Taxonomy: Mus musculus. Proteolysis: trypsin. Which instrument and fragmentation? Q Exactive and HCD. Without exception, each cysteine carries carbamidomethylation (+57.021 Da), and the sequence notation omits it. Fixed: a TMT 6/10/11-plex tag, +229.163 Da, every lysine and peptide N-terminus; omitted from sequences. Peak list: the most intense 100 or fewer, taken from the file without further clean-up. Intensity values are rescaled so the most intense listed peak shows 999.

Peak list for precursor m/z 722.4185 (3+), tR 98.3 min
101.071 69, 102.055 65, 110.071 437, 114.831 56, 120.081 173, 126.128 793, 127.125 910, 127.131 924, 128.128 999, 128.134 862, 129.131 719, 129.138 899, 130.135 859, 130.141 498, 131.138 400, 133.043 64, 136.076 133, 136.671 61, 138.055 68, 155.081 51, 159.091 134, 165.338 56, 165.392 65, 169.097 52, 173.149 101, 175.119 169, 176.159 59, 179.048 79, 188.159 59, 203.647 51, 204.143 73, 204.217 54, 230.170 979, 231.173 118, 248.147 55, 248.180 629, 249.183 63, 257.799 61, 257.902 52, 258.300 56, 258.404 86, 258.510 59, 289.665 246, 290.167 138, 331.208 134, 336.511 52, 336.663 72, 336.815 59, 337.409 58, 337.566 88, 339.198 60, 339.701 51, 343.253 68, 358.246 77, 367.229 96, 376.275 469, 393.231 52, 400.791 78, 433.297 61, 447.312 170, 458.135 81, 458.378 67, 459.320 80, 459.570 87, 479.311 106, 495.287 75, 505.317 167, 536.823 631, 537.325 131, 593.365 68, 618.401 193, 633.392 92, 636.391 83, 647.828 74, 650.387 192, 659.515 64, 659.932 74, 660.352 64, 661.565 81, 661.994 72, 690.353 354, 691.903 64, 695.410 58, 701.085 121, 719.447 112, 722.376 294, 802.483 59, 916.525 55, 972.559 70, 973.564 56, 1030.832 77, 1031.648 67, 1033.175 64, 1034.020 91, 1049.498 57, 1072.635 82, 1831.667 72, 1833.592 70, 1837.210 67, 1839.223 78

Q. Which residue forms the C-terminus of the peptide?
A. K, lysine.

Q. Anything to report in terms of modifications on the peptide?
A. Yes. Mods: oxidation on M8.

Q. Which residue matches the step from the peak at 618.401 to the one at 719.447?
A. Gap 101.046: threonine (T), residue mass 101.048.

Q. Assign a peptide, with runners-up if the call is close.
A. KQIEDLNM[Oxidation]TLEK
Confidence: confident

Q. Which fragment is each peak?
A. 101.071 (Imm-Q) | 102.055 (Imm-E) | 126.128 (tag reporter) | 127.125 (tag reporter) | 127.131 (tag reporter) | 128.128 (tag reporter) | 128.134 (tag reporter) | 129.131 (tag reporter) | 129.138 (tag reporter) | 130.135 (tag reporter) | 130.141 (tag reporter) | 131.138 (tag reporter) | 230.170 (tag ion) | 231.173 (tag ion 13C) | 358.246 (b2++) | 376.275 (y1) | 479.311 (b4++) | 505.317 (y2) | 536.823 (b5++) | 537.325 (b5++ 13C) | 593.365 (b6++) | 618.401 (y3) | 650.387 (b7++) | 701.085 (precursor-CH4SO+++) | 719.447 (y4) | 802.483 (y5-CH4SO) | 916.525 (y6-CH4SO) | 1072.635 (b5)

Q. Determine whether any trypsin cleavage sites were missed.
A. 1 (after K1).

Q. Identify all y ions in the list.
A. y1, y2, y3 and y4.

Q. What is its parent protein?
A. Cytospin-A (Specc1l, Q2KN98), residues 661 to 672.

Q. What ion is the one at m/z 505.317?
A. The peak at m/z 505.317 is assigned to y2, which represents the last 2 residues (EK), charge 1+.